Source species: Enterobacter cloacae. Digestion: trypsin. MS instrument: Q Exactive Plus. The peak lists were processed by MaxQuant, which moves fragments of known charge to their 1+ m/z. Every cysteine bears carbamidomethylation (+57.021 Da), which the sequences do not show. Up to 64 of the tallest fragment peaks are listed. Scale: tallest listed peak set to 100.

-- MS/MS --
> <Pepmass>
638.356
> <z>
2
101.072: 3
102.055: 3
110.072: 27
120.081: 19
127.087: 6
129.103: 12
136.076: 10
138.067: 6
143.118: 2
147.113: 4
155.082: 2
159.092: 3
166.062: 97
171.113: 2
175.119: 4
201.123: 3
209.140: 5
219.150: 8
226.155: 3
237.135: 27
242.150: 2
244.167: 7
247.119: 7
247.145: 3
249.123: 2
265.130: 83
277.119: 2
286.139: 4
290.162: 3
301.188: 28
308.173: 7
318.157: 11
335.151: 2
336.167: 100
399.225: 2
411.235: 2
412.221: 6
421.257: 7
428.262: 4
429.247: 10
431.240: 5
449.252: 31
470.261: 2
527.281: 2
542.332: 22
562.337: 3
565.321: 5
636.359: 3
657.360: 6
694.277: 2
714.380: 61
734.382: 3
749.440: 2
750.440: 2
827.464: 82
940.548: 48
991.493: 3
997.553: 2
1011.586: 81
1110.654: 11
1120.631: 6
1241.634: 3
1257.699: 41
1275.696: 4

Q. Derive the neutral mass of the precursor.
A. 1274.697 Da, obtained as 2 × (m/z − 1.00728).

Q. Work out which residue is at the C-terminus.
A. It is lysine (K).

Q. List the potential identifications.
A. (fo)-HVAILGDLQGPK, 90%

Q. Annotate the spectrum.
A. [(101.07, "Imm-Q"), (110.07, "Imm-H"), (127.09, "internal-GP-CO"), (129.10, "y1-H2O+"), (138.07, "a1+"), (143.12, "internal-VA-CO"), (147.11, "y1+"), (155.08, "internal-GP"), (166.06, "b1+"), (171.11, "internal-VA"), (226.16, "y2-H2O+"), (237.14, "a2+"), (242.15, "internal-LQ"), (244.17, "y2+"), (247.12, "b2-H2O+"), (265.13, "b2+"), (286.14, "internal-LGD"), (301.19, "y3+"), (308.17, "a3+"), (318.16, "b3-H2O+"), (336.17, "b3+"), (399.23, "internal-ILGD"), (411.24, "y4-H2O+"), (412.22, "y4-NH3+"), (421.26, "a4+"), (429.25, "y4+"), (431.24, "b4-H2O+"), (449.25, "b4+"), (542.33, "y5+"), (562.34, "b5+"), (657.36, "y6+"), (714.38, "y7+"), (734.38, "b7+"), (827.46, "y8+"), (940.55, "y9+"), (1011.59, "y10+"), (1110.65, "y11+")]

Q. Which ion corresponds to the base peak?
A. You are looking at b3+ at m/z 336.167, which corresponds to the first 3 residues (HVA), charge 1+.

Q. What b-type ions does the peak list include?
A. b1, b2, b3, b4, b5 and b7.